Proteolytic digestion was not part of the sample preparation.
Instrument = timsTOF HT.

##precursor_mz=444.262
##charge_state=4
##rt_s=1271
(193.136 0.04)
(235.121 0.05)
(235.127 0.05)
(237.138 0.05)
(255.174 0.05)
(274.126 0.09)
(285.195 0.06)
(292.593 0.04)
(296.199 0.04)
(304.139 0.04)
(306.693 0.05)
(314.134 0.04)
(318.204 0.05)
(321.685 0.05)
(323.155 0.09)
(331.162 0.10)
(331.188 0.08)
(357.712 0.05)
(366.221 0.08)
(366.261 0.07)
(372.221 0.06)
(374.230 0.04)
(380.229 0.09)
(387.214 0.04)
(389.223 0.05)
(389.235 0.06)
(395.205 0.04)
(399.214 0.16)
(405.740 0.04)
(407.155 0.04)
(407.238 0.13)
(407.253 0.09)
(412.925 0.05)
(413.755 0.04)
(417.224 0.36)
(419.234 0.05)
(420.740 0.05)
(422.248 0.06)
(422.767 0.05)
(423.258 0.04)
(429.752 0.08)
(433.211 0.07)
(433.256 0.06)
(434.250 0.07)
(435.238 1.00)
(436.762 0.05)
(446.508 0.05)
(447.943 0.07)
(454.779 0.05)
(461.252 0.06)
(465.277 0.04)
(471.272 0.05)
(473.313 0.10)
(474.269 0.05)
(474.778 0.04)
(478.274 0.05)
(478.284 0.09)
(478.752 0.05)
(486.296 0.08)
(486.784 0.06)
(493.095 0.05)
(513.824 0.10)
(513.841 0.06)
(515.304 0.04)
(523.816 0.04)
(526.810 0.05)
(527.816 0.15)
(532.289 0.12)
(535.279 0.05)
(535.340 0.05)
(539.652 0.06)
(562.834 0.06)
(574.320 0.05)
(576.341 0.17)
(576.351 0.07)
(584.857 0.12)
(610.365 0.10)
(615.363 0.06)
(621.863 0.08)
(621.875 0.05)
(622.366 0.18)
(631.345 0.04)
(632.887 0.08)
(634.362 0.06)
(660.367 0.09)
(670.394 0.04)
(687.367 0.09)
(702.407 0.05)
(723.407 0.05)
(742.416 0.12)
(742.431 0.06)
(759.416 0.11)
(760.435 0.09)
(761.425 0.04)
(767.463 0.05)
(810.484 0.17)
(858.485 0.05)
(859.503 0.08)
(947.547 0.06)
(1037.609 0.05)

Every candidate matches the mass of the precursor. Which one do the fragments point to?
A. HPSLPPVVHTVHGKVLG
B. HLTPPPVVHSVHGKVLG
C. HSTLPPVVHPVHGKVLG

Best fit: A

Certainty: 99%
Ion assignments:
y5+	473.313
y6+	610.365
y8+	810.484
y8++	405.740
y9+	947.547
y9++	474.269
y10++	523.816
y12++	621.875
y13++	670.394
b2+	235.121
b4+	435.238
b5+	532.289
y9-H2O++	465.277
y10-NH3++	515.304
b3-H2O+	304.139
b4-H2O+	417.224
internal GKV	285.195
internal PVV	296.199
internal TVHG	395.205
internal PVVH	433.256